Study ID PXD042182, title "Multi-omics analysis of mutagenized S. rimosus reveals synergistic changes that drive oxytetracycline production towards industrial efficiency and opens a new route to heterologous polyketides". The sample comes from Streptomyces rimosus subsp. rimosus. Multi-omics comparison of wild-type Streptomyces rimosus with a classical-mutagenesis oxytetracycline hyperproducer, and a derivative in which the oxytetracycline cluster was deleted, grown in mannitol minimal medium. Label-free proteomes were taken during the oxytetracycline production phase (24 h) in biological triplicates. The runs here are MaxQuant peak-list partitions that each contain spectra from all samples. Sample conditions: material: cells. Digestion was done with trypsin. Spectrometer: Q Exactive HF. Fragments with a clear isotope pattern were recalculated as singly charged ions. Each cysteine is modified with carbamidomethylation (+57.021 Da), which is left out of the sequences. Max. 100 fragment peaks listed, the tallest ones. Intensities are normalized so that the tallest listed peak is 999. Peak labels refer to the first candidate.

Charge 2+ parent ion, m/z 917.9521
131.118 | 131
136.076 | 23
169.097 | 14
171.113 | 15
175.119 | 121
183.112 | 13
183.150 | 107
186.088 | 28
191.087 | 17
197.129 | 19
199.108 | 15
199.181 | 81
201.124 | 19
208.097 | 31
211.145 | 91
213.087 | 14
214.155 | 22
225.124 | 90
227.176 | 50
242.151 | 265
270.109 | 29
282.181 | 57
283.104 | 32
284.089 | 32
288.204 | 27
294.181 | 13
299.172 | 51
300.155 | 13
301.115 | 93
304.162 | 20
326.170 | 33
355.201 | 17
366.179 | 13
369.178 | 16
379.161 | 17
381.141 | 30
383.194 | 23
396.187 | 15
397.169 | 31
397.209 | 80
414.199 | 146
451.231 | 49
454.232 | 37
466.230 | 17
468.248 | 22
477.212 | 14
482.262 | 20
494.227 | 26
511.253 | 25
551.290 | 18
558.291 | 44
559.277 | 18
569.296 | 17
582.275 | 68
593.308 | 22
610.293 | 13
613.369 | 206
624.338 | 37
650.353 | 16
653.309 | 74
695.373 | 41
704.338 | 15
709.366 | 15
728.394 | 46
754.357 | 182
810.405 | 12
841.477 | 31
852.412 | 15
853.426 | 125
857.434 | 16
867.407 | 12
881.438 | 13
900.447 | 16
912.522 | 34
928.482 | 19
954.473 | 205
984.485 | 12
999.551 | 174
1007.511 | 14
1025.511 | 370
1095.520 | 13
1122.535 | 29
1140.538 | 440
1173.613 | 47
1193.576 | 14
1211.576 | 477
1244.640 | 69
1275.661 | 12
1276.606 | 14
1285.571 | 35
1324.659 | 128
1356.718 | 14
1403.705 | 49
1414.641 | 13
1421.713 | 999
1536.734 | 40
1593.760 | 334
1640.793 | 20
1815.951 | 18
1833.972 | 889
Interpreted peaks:
175.119 → y1 +R
304.162 → y2 +E
451.231 → y3 +F
582.275 → y4 +M
653.309 → y5 +A
754.357 → y6 +T
853.426 → y7 +V
954.473 → y8 +T
1025.511 → y9 +A
1140.538 → y10 +D
1211.576 → y11 +A
1324.659 → y12 +L
1421.713 → y13 +P
1536.734 → y14 +D
1593.760 → y15 +G
242.151 → b2 +LQ
299.172 → b3 +G
414.199 → b4 +D
511.253 → b5 +P
624.338 → b6 +L
695.373 → b7 +A
810.405 → b8 +D
881.438 → b9 +A
1122.535 → y10-18
1403.705 → y13-18
852.412 → y16-18^2+
225.124 → b2-17
396.187 → b4-18
397.169 → b4-17
494.227 → b5-17
214.155 → a2
183.112 → internal TV-18
183.150 → internal PL-28
186.088 → internal QG
201.124 → internal TV
211.145 → internal PL
213.087 → internal DP
270.109 → internal GDP
282.181 → internal PLA
300.155 → internal LAD
301.115 → internal QGD
326.170 → internal DPL
383.194 → internal GDPL
397.209 → internal DPLA
468.248 → internal PLADA
569.296 → internal PLADAT
Likeliest peptide: LQGDPLADATVTAMFER
How sure: confident
Explained intensity: 67% | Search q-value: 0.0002 | Neutral mass: 1833.890 Da | Order taken from the database: L1-Q2